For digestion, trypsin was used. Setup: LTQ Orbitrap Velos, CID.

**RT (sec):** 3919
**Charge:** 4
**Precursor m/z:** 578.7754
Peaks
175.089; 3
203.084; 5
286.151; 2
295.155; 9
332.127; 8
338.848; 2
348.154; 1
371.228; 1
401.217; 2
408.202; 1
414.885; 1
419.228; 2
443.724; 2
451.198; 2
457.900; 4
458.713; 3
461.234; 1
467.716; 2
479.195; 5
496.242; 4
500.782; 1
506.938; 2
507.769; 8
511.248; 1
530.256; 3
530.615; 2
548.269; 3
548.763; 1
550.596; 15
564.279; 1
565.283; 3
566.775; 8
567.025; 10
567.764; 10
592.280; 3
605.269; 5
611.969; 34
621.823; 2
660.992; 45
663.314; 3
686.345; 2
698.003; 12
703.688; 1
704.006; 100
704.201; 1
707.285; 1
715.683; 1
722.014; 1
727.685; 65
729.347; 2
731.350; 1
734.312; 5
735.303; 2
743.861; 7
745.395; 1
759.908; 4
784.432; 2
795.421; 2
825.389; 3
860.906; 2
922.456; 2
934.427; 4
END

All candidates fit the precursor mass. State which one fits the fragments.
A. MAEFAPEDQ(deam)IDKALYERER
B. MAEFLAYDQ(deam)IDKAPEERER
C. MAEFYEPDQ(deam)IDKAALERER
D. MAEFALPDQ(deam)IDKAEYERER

Selected: B, MAEFLAYDQ(deam)IDKAPEERER. Series b and y, matched ions: 8 for A, 24 for B, 8 for C and 11 for D.

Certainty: very high, 99%
Interpreted peaks: 175.089 is a2, 203.084 is b2, 286.151 is y2-H2O, 295.155 is y4++, 332.127 is b3, 338.848 is y8+++, 348.154 is internal AEF, 408.202 is y6++, 414.885 is y10+++, 443.724 is y7++, 451.198 is a4, 457.900 is y11+++, 479.195 is b4, 496.242 is y12+++, 507.769 is y8++, 550.596 is y13+++, 565.283 is y9++, 592.280 is b5, 611.969 is y15+++, 621.823 is y10++, 660.992 is y16+++, 663.314 is b6, 686.345 is y11++, 704.006 is y17+++, 727.685 is y18+++, 743.861 is y12++, 825.389 is y13++, 860.906 is y14++